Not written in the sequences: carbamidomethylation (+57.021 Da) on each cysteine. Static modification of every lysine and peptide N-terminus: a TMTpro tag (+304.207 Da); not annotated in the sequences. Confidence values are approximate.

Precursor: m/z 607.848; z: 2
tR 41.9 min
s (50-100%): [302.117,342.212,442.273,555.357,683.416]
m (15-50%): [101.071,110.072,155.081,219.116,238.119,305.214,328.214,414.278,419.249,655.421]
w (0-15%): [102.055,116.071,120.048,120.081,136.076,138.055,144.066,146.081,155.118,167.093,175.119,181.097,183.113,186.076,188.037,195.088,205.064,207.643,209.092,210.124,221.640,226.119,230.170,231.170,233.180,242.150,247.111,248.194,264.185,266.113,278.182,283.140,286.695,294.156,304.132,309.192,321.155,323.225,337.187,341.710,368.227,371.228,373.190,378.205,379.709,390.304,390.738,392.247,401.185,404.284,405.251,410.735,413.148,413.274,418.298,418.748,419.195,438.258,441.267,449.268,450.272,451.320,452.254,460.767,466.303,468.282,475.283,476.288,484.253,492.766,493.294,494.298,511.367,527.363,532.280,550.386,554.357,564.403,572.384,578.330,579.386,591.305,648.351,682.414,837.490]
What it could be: {"HLQPGM[Oxidation]VL": "98%"}
Mods: oxidation on M6 | Calculated mass: 1213.6814 Da | Matched intensity: 52% | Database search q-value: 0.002 | Measured neutral mass: 1213.681 Da
Fragment assignments: imm. Q 101.07 | imm. H 110.07 | y2 231.17 | int(QPG) 283.14 | int(PGM[Oxidation]) 302.12 | int(GM[Oxidation]V) 304.13 | whole tag 305.21 | y4-CH4SO 371.23 | y3 378.21 | b4^2+ 390.74 | int(PGM[Oxidation]V) 401.19 | b5-NH3^2+ 410.74 | a1 414.28 | b5^2+ 419.25 | b1 442.27 | y5-CH4SO 468.28 | b6-NH3^2+ 484.25 | b6^2+ 492.77 | a2 527.36 | y5 532.28 | b2 555.36 | a3 655.42 | b3 683.42 | b5 837.49

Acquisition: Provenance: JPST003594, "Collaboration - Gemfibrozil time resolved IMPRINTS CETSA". Sample: Homo sapiens. Protease used: trypsin. Mass spectrometer Q Exactive, fragmentation HCD.